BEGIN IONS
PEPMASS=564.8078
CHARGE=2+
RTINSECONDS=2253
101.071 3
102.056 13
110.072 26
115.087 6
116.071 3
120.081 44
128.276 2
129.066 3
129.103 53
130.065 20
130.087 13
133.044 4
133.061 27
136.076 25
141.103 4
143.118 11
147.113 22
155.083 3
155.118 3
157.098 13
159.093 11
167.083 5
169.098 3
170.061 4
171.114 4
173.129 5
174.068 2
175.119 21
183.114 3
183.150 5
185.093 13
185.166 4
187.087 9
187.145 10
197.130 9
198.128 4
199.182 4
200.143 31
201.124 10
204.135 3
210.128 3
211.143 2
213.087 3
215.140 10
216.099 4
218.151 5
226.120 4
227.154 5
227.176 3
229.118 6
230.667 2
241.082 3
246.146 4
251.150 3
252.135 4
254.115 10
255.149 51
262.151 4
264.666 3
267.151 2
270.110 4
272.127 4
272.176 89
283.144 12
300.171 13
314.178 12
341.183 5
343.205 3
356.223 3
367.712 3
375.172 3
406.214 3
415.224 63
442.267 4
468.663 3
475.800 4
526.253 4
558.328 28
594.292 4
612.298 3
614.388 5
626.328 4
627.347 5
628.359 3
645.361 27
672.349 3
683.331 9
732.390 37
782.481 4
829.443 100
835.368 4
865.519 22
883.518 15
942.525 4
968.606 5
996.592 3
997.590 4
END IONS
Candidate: WLPSSPSGVAK (prob. 0.99)
Mods: none | Molecular formula: C52H81N13O15 | Calculated mass: 1127.5975 Da | Error: +3.1 ppm | Bonds covered: 7 of 10 | Source protein: MAX gene-associated protein (MGA, Q8IWI9) | Location: 445-455 | Observed mass: 1127.601 Da | Stretches of unproven order: P6-V9
Annotation: y9 at 829.443, a2 at 272.176, y9^2+ at 415.224, y1-18 at 129.103, y8 at 732.390, y6 at 558.328, y7 at 645.361, y1 at 147.113, y1-17 at 130.087, b2 at 300.171, y7-18^2+ at 314.178, immonium W at 159.093, y2-17 at 201.124, internal PSS-18 at 254.115, y2 at 218.151, internal PSGV at 341.183, y7-18 at 627.347, internal PSS at 272.127, y10 at 942.525, y9-18^2+ at 406.214

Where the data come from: Source organism: Homo sapiens. The sample: strain: K562; genotype: expressing GFP-RING1B; treatment: vehicle (DMSO); extract: GFP-Trap pull-down. The proteins underwent trypsin digestion. Fragment spectra were generated by HCD and measured on Q Exactive.